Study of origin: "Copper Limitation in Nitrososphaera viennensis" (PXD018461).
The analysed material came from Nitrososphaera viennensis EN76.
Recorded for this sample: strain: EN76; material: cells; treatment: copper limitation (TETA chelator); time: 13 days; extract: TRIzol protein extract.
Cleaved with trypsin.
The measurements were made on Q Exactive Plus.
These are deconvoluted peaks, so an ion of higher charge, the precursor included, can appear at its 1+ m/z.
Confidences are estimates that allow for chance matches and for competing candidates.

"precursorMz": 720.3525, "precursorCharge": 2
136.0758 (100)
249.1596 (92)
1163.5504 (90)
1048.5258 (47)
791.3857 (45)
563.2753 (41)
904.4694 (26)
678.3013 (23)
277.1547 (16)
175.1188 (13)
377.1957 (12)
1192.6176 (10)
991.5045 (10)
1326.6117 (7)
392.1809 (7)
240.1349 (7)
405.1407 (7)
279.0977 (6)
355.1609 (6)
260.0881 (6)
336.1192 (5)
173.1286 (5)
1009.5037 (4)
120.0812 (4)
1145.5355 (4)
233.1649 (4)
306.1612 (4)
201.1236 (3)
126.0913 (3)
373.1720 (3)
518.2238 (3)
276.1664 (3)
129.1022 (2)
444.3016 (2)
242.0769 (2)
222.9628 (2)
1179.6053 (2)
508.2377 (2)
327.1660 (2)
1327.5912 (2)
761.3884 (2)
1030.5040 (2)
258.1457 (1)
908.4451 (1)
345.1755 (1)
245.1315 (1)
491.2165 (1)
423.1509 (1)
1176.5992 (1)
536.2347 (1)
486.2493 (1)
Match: LYDGSIIDWAMR
Conf.: 0.99
Chemical formula: C65H98N16O19S
Cleavages seen: 11 of 11
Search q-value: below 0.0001
Precursor neutral mass: 1438.690 Da
Residues whose order the peaks leave open: none
Fragment ions: Y immonium 136.0758, a2 249.1596, y10 1163.5504, y9 1048.5258, y6 791.3857, y4 563.2753, y7 904.4694, y5 678.3013, b2 277.1547, y1 175.1188, y3 377.1957, y8 991.5045, y11 1326.6117, b3 392.1809, internal GSI-H2O 240.1349, internal YD 279.0977, internal DGS 260.0881, internal YDG 336.1192, internal SI-CO 173.1286, y10-H2O 1145.5355, y2 306.1612, internal SI 201.1236, internal DGSI 373.1720, b5-H2O 518.2238, internal DGS-H2O 242.0769, a5 508.2377, y9-H2O 1030.5040, internal GSI 258.1457, internal YDGS 423.1509, b5 536.2347